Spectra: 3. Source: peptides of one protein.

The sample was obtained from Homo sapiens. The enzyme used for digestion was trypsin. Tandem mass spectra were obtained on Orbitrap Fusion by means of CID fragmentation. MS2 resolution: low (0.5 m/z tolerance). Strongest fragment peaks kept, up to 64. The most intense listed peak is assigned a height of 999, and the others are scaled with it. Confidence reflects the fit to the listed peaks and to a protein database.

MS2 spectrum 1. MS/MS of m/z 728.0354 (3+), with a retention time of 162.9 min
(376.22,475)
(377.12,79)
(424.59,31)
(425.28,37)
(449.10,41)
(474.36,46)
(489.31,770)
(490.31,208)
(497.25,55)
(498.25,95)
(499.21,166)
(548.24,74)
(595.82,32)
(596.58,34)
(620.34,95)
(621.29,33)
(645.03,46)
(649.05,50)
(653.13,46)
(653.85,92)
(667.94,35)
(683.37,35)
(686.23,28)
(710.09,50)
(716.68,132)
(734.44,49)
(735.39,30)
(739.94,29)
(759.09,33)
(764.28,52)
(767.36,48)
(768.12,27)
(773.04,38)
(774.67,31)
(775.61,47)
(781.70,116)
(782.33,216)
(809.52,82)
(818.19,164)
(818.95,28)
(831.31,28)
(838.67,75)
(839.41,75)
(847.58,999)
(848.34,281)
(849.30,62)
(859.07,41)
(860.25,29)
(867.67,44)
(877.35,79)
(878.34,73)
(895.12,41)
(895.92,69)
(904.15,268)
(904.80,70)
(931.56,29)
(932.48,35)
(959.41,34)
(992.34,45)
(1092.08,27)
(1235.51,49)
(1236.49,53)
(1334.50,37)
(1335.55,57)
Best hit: TFAEVTDLDNEVNNMLK(tmt), probability 99%
Annotated peaks: 376.22 is y1, 377.12 is y1 isotope, 449.10 is b4, 489.31 is y2, 490.31 is y2 isotope, 548.24 is b5, 595.82 is y8^2, 620.34 is y3, 667.94 is b12^2, 734.44 is y4, 735.39 is y4 isotope, 764.28 is b7, 767.36 is y11^2, 782.33 is b14^2, 818.19 is y12^2, 847.58 is b15^2, 877.35 is b8, 904.15 is b16^2, 992.34 is b9, 1235.51 is b11, 1334.50 is b12

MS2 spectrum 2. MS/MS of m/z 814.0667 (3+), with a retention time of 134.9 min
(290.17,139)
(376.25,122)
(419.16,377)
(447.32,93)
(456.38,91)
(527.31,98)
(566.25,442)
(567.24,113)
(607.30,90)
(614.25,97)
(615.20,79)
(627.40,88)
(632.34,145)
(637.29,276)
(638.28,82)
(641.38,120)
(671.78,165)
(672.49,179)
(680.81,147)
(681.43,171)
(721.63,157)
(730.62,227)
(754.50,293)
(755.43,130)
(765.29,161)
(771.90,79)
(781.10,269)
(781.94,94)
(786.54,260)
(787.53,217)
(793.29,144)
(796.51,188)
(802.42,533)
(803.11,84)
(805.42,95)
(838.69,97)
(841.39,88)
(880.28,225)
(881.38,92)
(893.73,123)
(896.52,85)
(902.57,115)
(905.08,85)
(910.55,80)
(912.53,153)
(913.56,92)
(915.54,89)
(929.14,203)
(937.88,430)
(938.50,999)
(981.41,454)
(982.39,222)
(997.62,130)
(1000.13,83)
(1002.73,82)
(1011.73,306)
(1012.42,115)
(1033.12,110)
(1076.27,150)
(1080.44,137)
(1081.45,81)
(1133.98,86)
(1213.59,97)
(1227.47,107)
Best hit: (tmt)-LIANLGTGDEM(ox)VTDQAFEDR, probability 99%
Annotated peaks: 290.17 is y2, 419.16 is y3, 456.38 is b2, 527.31 is b3, 566.25 is y4, 567.24 is y4 isotope, 607.30 is b10^2, 614.25 is y10^2, 637.29 is y5, 638.28 is y5 isotope, 641.38 is b4, 671.78 is b11-H2O^2, 680.81 is b11^2, 730.62 is b12^2, 754.50 is b5, 755.43 is b5 isotope, 765.29 is y6, 771.90 is b13-H2O^2, 781.10 is b13^2, 838.69 is b14^2, 880.28 is y7, 881.38 is y7 isotope, 902.57 is b15^2, 912.53 is b7, 913.56 is b7 isotope, 929.14 is b16-H2O^2, 937.88 is b16^2, 981.41 is y8, 982.39 is y8 isotope, 1011.73 is b17^2, 1076.27 is b18^2, 1080.44 is y9, 1081.45 is y9 isotope, 1133.98 is b19^2, 1213.59 is b10, 1227.47 is y10

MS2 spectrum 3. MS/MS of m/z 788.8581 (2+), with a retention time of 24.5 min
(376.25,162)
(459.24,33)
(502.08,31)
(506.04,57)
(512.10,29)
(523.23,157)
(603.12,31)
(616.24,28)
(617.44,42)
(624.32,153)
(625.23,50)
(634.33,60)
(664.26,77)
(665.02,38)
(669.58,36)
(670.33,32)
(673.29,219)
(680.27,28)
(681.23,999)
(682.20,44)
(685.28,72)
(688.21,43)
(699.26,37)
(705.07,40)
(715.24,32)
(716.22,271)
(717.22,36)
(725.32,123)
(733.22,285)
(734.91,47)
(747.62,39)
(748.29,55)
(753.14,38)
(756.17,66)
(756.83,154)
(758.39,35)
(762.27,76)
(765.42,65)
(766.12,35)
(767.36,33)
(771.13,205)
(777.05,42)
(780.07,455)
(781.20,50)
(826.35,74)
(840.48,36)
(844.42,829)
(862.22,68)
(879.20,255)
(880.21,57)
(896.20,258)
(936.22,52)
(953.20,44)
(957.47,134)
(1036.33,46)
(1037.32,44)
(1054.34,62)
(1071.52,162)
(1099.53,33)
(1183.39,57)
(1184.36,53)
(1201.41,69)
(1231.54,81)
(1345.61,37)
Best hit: AC(cam)NC(cam)NLYGTM(ox)K(tmt), probability 99%
Annotated peaks: 376.25 is y1, 506.04 is b4, 523.23 is y2, 603.12 is b5-NH3, 616.24 is y8^2, 624.32 is y3, 625.23 is y3 isotope, 673.29 is y9^2, 681.23 is y4, 682.20 is y4 isotope, 715.24 is b6-H2O, 716.22 is b6-NH3, 717.22 is b6-NH3 isotope, 733.22 is b6, 780.07 is p-H2O^2, 826.35 is y5-H2O, 844.42 is y5, 879.20 is b7-NH3, 880.21 is b7-NH3 isotope, 896.20 is b7, 936.22 is b8-NH3, 953.20 is b8, 957.47 is y6, 1036.33 is b9-H2O, 1054.34 is b9, 1071.52 is y7, 1183.39 is b10-H2O, 1201.41 is b10, 1231.54 is y8, 1345.61 is y9

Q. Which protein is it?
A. Laminin subunit gamma-1 (LAMC1, P11047).